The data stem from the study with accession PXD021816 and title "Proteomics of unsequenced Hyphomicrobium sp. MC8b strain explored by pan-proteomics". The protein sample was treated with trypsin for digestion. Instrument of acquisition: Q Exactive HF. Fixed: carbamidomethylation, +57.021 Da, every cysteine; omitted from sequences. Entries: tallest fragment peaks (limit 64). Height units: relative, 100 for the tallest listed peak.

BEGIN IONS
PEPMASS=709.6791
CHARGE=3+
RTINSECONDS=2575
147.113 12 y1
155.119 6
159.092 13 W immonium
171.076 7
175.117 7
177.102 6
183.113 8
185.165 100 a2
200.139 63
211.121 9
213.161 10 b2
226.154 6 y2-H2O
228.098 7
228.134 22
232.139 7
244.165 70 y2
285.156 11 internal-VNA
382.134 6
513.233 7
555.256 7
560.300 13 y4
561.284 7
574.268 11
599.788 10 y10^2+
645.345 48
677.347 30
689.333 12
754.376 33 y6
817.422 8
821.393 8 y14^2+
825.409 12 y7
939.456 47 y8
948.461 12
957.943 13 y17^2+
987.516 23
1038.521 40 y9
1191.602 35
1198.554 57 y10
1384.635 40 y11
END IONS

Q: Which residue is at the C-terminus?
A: It is lysine (K).

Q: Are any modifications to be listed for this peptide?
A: None to report.

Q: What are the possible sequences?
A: VLDGTSGLWCVNAGHCRPK
Match confidence: 0.99